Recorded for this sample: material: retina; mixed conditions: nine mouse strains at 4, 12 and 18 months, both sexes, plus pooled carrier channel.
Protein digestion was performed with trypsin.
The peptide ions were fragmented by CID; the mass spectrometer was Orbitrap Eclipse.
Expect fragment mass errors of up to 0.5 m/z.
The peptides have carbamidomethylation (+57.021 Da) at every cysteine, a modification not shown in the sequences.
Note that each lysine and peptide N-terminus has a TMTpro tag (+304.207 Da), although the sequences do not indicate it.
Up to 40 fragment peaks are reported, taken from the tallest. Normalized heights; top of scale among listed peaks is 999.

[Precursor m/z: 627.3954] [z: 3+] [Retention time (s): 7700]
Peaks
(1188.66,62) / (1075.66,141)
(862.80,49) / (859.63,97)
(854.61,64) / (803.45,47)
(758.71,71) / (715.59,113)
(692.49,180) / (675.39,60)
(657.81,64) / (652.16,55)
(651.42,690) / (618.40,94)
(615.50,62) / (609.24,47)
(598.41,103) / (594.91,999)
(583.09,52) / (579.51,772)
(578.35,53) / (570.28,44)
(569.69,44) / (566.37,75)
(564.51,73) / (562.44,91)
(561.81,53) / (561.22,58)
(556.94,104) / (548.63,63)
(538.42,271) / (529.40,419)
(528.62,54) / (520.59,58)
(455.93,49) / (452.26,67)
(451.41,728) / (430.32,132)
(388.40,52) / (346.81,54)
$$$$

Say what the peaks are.
m/z 346.81: y3²⁺
m/z 430.32: b5²⁺
m/z 451.41: y1
m/z 452.26: y1 13C
m/z 529.40: b7-H2O²⁺
m/z 538.42: b7²⁺
m/z 561.81: y7²⁺
m/z 579.51: y2
m/z 594.91: b8²⁺
m/z 618.40: y8²⁺
m/z 651.42: b9²⁺
m/z 692.49: y3
m/z 715.59: b10²⁺
m/z 758.71: b4
m/z 859.63: b5
m/z 1075.66: b7
m/z 1188.66: b8

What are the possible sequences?
1. ILNLTSELLQK [99%]

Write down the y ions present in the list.
y1, y2, y3, y7 and y8.

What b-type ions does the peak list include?
b4, b5, b7, b8, b9 and b10.

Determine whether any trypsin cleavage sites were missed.
There are none.